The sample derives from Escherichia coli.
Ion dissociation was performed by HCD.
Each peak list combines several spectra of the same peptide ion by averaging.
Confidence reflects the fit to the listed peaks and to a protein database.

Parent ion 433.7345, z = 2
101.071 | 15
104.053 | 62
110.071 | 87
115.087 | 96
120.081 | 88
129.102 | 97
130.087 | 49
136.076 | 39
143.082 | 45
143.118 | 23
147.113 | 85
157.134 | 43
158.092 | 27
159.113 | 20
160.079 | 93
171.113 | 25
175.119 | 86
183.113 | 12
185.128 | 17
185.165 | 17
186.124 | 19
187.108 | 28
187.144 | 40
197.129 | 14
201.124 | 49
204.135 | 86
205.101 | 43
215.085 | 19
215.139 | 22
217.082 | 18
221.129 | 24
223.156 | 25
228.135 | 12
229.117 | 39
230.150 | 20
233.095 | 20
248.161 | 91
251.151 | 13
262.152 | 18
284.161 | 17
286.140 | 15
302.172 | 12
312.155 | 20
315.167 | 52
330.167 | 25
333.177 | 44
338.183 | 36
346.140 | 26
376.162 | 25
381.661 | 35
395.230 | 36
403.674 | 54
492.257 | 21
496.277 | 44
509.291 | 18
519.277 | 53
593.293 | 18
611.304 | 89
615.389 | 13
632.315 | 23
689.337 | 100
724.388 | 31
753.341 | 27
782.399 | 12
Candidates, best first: {"AAIDTFTK": 0.99}
Calculated monoisotopic mass: 865.4545 Da | Bonds covered: 6 of 7 | Protein: Transcription termination/antitermination protein NusA (nusA, P0AFF6) | Residues the ladder does not order: none
Matched peaks:
101.071 | 15 "?"
104.053 | 62 "?"
110.071 | 87 "?"
115.087 | 96 "a2"
120.081 | 88 "imm F"
129.102 | 97 "y1-H2O"
130.087 | 49 "y1-NH3"
136.076 | 39 "?"
143.082 | 45 "b2"
143.118 | 23 "?"
147.113 | 85 "y1"
157.134 | 43 "?"
158.092 | 27 "?"
159.113 | 20 "?"
160.079 | 93 "?"
171.113 | 25 "?"
175.119 | 86 "?"
183.113 | 12 "?"
185.128 | 17 "?"
185.165 | 17 "?"
186.124 | 19 "?"
187.108 | 28 "?"
187.144 | 40 "?"
197.129 | 14 "?"
201.124 | 49 "?"
204.135 | 86 "?"
205.101 | 43 "?"
215.085 | 19 "?"
215.139 | 22 "?"
217.082 | 18 "?"
221.129 | 24 "?"
223.156 | 25 "?"
228.135 | 12 "?"
229.117 | 39 "?"
230.150 | 20 "y2-H2O"
233.095 | 20 "?"
248.161 | 91 "y2"
251.151 | 13 "?"
262.152 | 18 "?"
284.161 | 17 "?"
286.140 | 15 "?"
302.172 | 12 "?"
312.155 | 20 "internal-IDT-H2O"
315.167 | 52 "?"
330.167 | 25 "internal-IDT"
333.177 | 44 "?"
338.183 | 36 "?"
346.140 | 26 "?"
376.162 | 25 "?"
381.661 | 35 "?"
395.230 | 36 "y3"
403.674 | 54 "?"
492.257 | 21 "?"
496.277 | 44 "y4"
509.291 | 18 "?"
519.277 | 53 "?"
593.293 | 18 "y5-H2O"
611.304 | 89 "y5"
615.389 | 13 "?"
632.315 | 23 "?"
689.337 | 100 "?"
724.388 | 31 "y6"
753.341 | 27 "?"
782.399 | 12 "?"